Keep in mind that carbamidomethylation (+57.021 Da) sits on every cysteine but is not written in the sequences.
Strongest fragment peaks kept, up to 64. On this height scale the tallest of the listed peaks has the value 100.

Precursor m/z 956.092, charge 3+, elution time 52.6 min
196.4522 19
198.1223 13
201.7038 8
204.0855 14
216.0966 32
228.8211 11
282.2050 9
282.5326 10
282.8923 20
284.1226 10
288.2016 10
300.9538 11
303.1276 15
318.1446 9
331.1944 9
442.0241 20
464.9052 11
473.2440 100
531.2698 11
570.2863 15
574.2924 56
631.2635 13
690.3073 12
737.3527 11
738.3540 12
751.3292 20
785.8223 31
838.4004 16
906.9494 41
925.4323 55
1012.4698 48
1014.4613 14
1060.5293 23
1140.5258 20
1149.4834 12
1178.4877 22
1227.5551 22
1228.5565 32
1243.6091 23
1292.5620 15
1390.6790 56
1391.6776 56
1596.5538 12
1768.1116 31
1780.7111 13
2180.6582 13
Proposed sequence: TNMHFTSGSTGGLSSSSSQSSTYTPSNR - 90%
Modifications: none; Matched intensity: 43%; Bond coverage: 11 of 27; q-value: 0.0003; Protein match: E3 ubiquitin-protein ligase KCMF1 (KCMF1, A0A671ULB7); Protein positions: 177-204; Taxon: Sparus aurata; Residues whose order the peaks leave open: T1-N2, M3-F5, T6-G12, L13-S17, P25-R28
What each peak is: b2 216.0966; SSQ internal 303.1276; y4 473.2440; y5 574.2924; b5 631.2635; y6 737.3527; y7 838.4004; y8 925.4323; y9 1012.4698; y10 1140.5258; b12 1178.4877; y11 1227.5551; y11 isotope 1228.5565

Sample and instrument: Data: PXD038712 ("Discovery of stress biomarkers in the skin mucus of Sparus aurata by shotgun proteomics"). Species: Sparus aurata. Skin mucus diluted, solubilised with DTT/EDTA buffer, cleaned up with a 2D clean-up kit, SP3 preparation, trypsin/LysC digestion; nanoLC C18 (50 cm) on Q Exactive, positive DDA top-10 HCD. Conditions of this sample: material: skin mucus; treatment: hypoxia. The protease used was trypsin. Spectra from Q Exactive.